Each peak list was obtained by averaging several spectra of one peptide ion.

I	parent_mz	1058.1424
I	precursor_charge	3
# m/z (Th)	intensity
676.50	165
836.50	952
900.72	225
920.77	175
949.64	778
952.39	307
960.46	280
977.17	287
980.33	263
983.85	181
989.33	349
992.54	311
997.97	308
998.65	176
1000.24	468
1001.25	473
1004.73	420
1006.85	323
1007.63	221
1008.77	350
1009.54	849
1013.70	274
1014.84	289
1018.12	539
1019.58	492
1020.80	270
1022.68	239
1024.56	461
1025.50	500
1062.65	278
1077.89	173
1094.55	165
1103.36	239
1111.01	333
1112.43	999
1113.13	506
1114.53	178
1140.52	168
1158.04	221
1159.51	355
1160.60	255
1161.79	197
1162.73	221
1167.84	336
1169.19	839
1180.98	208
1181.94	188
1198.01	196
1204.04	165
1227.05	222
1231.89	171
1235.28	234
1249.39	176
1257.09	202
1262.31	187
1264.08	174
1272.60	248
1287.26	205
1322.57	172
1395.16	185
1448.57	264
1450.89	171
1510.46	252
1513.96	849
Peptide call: IISS(+79.97)DNELGEENEEEENVIIC(+57.02)TDSILK (prob. 45%) or IIS(+79.97)SDNELGEENEEEENVIIC(+57.02)TDSILK (prob. 45%)
Assigned peaks for the first candidate: y6 676.50 | y7 836.50 | y9 1062.65 | y17^2+ 1018.12 | y19^2+ 1111.01 | y20^2+ 1167.84 | b8 952.39 | b9 1009.54 | b19^2+ 1112.43 | b20^2+ 1169.19 | b21^2+ 1249.39 | b26^2+ 1513.96 | b16-98^2+ 900.72 | y8 or b16^2+ 949.64 | parent-98^3+ 1025.50

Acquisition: Material from Plasmodium falciparum was analysed. Fragmentation mode: CID. The fragment scans are low resolution (about ±0.5 m/z).